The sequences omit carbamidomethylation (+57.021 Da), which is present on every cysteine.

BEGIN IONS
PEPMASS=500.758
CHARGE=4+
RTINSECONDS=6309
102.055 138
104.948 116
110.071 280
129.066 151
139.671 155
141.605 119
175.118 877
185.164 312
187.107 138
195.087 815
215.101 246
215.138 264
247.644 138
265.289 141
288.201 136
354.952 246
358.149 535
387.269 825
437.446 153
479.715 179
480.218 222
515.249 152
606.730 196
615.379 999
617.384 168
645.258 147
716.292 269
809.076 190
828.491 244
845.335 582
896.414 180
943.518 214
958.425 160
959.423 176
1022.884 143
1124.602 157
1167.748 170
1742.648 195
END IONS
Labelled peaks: y1 (175.118), y2 (288.201), y3 (387.269), y5 (615.379), y7 (828.491), y8 (943.518), b2 (195.087), b3 (358.149), b6 (645.258), b7 (716.292), b8 (845.335), b9 (958.425), b9++ (479.715), internal-GA (129.066), internal-VD-CO (187.107), internal-VD (215.101), imm(E) (102.055), imm(H) (110.071), b9 isotope (959.423)
Proposed sequence: GHYTEGAELVDNVLDVIR (prob. 99%)
Modifications: none | Elemental formula: C87H138N24O30 | Calculated monoisotopic mass: 1999.0011 Da | Explained intensity: 68% | Cleavages seen: 12 of 17 | Measured neutral mass: 1999.003 Da

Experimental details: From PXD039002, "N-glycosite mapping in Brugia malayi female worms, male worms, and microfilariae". The sample material stems from Brugia malayi. Recorded for this sample: material: whole worms; time: adult female; treatment: PNGase F deglycosylation in 18O water; extract: total tryptic peptides (no enrichment). The sample was digested using trypsin. Instrument used: Q Exactive. Fragmentation used: HCD.